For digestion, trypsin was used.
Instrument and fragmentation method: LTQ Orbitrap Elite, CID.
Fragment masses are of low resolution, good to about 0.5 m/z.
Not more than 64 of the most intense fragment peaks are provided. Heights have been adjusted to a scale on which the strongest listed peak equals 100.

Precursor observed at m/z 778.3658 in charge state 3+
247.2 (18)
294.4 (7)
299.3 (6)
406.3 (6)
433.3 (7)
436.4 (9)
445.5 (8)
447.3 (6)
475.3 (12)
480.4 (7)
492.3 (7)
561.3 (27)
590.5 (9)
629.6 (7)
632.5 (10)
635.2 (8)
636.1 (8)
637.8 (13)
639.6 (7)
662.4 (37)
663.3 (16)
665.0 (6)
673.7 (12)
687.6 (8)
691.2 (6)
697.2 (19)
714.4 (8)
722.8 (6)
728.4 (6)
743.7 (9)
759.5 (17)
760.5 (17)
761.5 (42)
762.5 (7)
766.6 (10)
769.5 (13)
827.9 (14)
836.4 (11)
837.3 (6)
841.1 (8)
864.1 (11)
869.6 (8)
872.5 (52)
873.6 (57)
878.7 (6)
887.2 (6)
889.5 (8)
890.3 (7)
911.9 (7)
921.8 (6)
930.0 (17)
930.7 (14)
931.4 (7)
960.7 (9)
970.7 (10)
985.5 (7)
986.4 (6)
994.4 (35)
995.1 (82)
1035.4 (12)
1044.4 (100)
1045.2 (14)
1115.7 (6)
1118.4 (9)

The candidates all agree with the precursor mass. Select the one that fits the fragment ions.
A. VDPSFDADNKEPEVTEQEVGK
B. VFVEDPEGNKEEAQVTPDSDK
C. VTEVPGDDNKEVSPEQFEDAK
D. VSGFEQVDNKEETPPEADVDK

Choose B, VFVEDPEGNKEEAQVTPDSDK. The matched b and y ions number 7 for A, 22 for B, 3 for C and 1 for D.

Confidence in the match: 99%
Peak assignments: 247.2 b2+, 445.5 y8++, 475.3 b4+, 561.3 y5+, 590.5 b5+, 662.4 y6+, 663.3 y6+ isotope, 665.0 y12-H2O++, 673.7 y12++, 687.6 b12++ or b6+, 759.5 y14++, 761.5 y7+, 762.5 y7+ isotope, 836.4 b15++, 872.5 y16++, 873.6 b8+, 887.2 b16++, 889.5 y8+, 930.0 y17++, 960.7 y9+, 994.4 y18++, 1044.4 y19++, 1115.7 b10+